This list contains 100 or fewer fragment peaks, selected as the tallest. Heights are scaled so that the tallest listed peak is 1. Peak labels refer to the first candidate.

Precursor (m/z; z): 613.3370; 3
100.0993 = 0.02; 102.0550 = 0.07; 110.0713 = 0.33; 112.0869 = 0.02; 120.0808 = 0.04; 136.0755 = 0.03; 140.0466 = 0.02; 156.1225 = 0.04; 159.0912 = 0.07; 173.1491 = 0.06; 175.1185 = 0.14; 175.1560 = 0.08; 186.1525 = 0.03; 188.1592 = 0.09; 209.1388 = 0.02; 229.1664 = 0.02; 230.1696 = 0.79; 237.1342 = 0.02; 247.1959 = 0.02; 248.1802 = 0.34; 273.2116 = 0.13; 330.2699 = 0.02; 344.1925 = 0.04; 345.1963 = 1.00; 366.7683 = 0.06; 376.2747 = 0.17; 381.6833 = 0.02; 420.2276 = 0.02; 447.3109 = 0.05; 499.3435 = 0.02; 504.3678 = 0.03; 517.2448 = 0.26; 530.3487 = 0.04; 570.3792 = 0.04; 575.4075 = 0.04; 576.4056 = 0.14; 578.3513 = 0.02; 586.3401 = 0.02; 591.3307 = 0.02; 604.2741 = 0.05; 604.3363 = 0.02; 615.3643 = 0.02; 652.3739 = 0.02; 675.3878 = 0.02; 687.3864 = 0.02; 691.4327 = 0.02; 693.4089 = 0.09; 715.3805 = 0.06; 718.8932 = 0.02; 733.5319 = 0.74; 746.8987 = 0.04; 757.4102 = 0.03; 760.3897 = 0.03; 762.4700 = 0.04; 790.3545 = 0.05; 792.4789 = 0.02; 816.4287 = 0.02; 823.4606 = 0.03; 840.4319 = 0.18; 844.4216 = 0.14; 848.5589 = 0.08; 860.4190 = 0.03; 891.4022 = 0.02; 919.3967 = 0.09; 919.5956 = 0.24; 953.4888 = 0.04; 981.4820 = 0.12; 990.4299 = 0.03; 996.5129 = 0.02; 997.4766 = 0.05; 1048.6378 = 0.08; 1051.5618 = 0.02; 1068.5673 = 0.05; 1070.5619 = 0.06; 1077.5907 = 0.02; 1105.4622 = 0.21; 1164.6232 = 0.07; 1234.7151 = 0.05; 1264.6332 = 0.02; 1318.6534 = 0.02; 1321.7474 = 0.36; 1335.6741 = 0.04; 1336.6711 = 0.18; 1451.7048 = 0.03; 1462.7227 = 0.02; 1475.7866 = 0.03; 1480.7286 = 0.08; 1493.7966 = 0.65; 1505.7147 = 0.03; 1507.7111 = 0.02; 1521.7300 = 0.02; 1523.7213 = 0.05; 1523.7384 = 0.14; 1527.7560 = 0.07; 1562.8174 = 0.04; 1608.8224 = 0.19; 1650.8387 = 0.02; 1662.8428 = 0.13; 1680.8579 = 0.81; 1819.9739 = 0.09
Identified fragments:
102.0550 E immonium
159.0912 W immonium
230.1696 whole tag
345.1963 b1
376.2747 y1
517.2448 b3
604.2741 b4
652.3739 y7-H2O^2
718.8932 y8^2
733.5319 y2
790.3545 b5
848.5589 y3
891.4022 a6
919.3967 b6
919.5956 y4
990.4299 b7
1048.6378 y5
1105.4622 b8
1234.7151 y6
1321.7474 y7
1462.7227 b9
1475.7866 y9-H2O
1493.7966 y9
Call: (+229.16)-N(+0.98)GDSWEADK(+229.16)K(+229.16)
Confidence: very strong, 99%
Modified residues: a TMT 6/10/11-plex tag on the N-terminus, deamidation on N1, a TMT 6/10/11-plex tag on K9 and a TMT 6/10/11-plex tag on K10
Monoisotopic mass: 1836.9826 Da
Precursor error: +3.6 ppm

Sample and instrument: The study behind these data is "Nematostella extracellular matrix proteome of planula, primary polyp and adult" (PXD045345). The biological material was derived from Nematostella vectensis. Experimental condition: material: decellularized mesoglea (extracellular matrix). The peptides result from digestion with trypsin. MS/MS acquired on Q Exactive.